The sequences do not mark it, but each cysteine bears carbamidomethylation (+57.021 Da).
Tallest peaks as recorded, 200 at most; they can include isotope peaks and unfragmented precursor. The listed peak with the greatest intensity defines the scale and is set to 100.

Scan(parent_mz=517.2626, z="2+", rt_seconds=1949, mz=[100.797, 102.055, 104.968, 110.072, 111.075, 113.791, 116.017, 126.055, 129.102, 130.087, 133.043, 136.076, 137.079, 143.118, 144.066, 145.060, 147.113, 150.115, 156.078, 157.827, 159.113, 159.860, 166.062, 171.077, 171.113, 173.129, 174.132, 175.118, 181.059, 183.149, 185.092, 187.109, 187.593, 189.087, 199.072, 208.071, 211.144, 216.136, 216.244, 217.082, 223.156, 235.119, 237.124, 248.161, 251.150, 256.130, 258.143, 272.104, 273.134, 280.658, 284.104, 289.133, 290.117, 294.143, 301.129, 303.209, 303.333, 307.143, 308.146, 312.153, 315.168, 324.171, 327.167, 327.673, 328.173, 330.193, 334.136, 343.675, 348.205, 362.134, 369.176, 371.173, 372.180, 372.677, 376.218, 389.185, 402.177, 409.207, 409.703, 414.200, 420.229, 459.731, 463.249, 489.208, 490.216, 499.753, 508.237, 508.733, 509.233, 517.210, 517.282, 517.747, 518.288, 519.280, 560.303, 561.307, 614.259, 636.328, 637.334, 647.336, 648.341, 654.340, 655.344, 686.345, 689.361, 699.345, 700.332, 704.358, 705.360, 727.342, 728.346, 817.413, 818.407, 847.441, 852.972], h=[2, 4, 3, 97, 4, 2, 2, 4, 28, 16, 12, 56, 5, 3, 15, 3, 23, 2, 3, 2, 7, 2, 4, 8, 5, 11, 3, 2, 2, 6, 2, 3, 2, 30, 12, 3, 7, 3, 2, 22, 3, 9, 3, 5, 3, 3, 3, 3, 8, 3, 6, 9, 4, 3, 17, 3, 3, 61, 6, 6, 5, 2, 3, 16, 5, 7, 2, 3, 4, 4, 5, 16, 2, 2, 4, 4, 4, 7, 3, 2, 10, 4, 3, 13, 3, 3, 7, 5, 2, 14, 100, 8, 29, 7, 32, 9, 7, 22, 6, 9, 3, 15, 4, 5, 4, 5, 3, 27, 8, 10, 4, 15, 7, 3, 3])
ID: ESLGSPSGATK (99%)
Mods: none | Molecular formula: C42H72N12O18 | Calculated mass: 1032.5088 Da | Error: +1.8 ppm | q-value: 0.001 | Stretches of unproven order: E1-S2, G8-A9
What each peak is: y6 (560.303), a2 (189.087), y1-H2O (129.102), y8 (704.358), y1 (147.113), b2 (217.082), y1-NH3 (130.087), b2-H2O (199.072), y7 (647.336), y6 isotope (561.307), y8 isotope (705.360), b3-H2O (312.153), y8-H2O (686.345), b4-H2O (369.176), y7-H2O++ (315.168), y2 (248.161), a1 (102.055), y4 (376.218), y6++ (280.658), SLG internal (258.143), y8-H2O++ (343.675), y7 isotope (648.341), y5 (463.249), PSGAT internal (414.200), y7++ (324.171)

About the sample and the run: Protein cleavage by trypsin. Ions fragmented via HCD.